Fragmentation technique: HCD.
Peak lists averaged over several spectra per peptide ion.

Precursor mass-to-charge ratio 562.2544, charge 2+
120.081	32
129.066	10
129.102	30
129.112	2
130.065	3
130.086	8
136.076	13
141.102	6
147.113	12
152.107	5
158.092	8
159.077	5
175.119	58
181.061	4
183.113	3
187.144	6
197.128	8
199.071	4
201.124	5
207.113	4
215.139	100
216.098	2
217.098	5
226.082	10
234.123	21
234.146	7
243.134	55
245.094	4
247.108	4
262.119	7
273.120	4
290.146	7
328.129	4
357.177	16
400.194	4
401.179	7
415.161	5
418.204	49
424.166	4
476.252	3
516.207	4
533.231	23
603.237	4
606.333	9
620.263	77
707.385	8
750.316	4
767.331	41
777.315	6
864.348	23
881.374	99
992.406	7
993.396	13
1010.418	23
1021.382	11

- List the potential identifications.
  LENFSDQDR (very strong, 99%)

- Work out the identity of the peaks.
  a2 (215.14) | y7 (881.37) | y5 (620.26) | y1 (175.12) | b2 (243.13) | y3 (418.20) | y6 (767.33) | imm F (120.08) | y7-NH3 (864.35) | y8 (1010.42) | y4 (533.23) | internal-NF-CO (234.12) | b3 (357.18) | y8-NH3 (993.40) | y1-NH3 (158.09) | y8-H2O (992.41) | y2 (290.15) | internal-NF (262.12) | y3-NH3 (401.18) | y4-NH3 (516.21) | y3-H2O (400.19) | y2-NH3 (273.12) | y5-NH3 (603.24) | imm R (129.11)

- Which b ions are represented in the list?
  b2 and b3.

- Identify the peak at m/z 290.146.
  The ion y2 gives the peak at m/z 290.146; it corresponds to the last 2 residues (DR), charge 1+.

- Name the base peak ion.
  Peak at m/z 215.139, assigned a2: the first 2 residues (LE), charge 1+, minus CO.

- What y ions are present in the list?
  y1, y2, y3, y4, y5, y6, y7 and y8.